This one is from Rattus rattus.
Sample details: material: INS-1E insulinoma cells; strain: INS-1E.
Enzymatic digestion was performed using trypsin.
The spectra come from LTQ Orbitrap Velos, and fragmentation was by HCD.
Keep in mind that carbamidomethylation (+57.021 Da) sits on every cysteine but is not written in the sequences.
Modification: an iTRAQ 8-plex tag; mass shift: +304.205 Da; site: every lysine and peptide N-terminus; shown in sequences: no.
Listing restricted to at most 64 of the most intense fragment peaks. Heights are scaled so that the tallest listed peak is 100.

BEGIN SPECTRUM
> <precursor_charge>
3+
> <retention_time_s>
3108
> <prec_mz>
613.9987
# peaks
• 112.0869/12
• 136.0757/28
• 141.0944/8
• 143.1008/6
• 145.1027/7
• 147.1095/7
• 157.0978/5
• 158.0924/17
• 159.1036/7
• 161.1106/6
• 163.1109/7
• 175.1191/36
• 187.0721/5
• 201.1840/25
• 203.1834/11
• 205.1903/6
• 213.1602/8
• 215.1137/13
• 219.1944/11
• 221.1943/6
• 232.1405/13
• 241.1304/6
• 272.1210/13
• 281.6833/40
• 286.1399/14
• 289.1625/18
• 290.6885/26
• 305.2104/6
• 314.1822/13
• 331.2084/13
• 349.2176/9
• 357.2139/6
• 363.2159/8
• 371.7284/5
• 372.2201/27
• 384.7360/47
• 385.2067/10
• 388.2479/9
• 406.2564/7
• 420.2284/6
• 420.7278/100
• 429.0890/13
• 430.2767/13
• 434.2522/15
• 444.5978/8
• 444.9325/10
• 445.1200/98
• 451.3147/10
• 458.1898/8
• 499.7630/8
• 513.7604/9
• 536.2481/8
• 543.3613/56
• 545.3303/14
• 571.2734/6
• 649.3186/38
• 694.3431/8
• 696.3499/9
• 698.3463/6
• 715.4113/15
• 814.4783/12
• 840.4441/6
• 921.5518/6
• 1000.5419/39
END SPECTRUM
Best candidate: TRYN[Deamidated]GEVGDIVVGR
Chance of being right: 99%
Modifications: deamidation on N4 | Molecular formula: C72[13C]7H130N23[15N]O26 | Monoisotopic mass: 1838.9793 Da | Precursor mass error: -2.7 ppm | Share of listed intensity explained: 54% | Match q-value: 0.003 | From protein: Exosome complex component RRP4 (Exosc2, A6JU28) | Location: 74-87 | Order taken from the database: G5-E6, G8-D9
Matched peaks: 112.09 = Imm-R-NH3, 136.08 = Imm-Y, 157.10 = int(VG), 158.09 = y1-NH3, 175.12 = y1, 187.07 = int(GE), 213.16 = int(IV), 215.11 = y2-NH3, 232.14 = y2, 272.12 = int(VGD), 281.68 = b2++, 286.14 = int(GEV), 305.21 = tag ion, 314.18 = y3-NH3, 331.21 = y3, 363.22 = b3++, 385.21 = int(VGDI), 406.26 = b1, 420.73 = b4++, 430.28 = y4, 513.76 = b6++, 543.36 = y5, 545.33 = b2-NH3, 649.32 = b9++, 715.41 = y7, 814.48 = y8, 840.44 = b4, 1000.54 = y10